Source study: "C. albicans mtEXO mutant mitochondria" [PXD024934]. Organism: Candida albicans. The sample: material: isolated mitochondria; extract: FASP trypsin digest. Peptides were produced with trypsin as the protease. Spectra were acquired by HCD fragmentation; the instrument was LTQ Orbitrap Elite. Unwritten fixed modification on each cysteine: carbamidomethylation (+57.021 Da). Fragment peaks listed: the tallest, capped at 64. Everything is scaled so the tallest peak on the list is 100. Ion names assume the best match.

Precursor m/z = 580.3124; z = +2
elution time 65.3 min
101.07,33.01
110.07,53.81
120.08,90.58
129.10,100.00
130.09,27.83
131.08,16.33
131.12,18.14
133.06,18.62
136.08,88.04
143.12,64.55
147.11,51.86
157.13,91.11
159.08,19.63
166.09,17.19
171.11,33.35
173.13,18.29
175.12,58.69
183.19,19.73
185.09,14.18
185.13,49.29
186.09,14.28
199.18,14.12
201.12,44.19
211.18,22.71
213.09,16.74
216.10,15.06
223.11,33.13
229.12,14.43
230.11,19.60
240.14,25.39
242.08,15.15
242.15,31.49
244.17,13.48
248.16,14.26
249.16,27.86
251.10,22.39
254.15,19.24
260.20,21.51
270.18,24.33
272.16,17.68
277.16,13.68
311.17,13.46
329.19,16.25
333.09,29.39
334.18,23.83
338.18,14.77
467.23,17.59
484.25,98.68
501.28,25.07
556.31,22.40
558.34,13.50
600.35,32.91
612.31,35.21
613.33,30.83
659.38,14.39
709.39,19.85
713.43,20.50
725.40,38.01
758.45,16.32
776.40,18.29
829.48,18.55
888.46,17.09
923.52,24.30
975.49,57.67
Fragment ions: 175.12 -> y1 +R; 484.25 -> y4 +PPD; 612.31 -> y5 +Q; 725.40 -> y6 +L; 888.46 -> y7 +Y; 975.49 -> y8 +S; 185.13 -> b2 +AL; 272.16 -> b3 +S; 467.23 -> y4-NH3; 254.15 -> b3-H2O; 157.13 -> a2; 244.17 -> a3; 101.07 -> imm Q; 136.08 -> imm Y
Candidate: ALSYLQPPDR (0.99)
PTMs: none | Precursor mass error: +6.0 ppm | Bonds covered: 6 of 9 | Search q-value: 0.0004 | Protein's organism: Candida albicans | Residues whose order the peaks leave open: A1-L2, P7-D9